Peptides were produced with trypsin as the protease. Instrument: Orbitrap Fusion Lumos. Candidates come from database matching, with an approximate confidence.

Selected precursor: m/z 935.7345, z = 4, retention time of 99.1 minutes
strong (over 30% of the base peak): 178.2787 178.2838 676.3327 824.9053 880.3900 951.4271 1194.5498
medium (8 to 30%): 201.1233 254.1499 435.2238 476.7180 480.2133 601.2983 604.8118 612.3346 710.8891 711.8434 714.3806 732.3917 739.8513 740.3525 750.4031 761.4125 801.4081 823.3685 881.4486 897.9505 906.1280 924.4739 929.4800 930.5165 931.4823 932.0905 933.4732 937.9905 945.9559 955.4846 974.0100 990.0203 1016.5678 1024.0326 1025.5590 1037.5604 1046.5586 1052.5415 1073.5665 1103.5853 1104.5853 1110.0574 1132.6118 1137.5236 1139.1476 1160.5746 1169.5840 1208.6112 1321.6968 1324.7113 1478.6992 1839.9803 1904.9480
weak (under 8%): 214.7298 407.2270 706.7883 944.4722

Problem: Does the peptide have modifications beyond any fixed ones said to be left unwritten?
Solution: Yes. Modification list: oxidation on M32 and oxidation on M35.

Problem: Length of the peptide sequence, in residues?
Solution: 38 amino acid residues.

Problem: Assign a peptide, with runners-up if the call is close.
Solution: ASIYTTISNSVAIVTDGTAILGLGNIGSVAGM(ox)PVM(ox)EGK
Estimated probability: 99%

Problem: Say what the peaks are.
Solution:
824.9053,y17^2
676.3327,y6
880.3900,y8
1194.5498,y12
951.4271,y9
881.4486,y18^2
732.3917,b7-H2O
937.9905,y19^2
480.2133,y4
933.4732,b9-H2O
740.3525,y15^2+i
1024.0326,y21^2
1208.6112,b12
750.4031,b7
739.8513,y15^2
254.1499,b3-H2O
1321.6968,b13
823.3685,y7
931.4823,precursor-NH3^4
1160.5746,y24^2
1478.6992,y15
435.2238,b4
1110.0574,y23^2
1137.5236,y11
929.4800,y19-NH3^2
1052.5415,y22^2
612.3346,y6-CH4SO
201.1233,internal SI
407.2270,a4

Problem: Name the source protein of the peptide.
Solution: NAD-dependent malic enzyme 1 (mleA, P54572), residues 130 to 167.

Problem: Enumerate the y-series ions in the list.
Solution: y4, y6, y7, y8, y9, y11, y12, y15, y17, y18, y19, y21, y22, y23 and y24.

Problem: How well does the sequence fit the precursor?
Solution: Taking 935.7338 as the calculated m/z, the error equals +0.8 ppm.

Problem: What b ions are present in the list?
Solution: b4, b7, b12 and b13.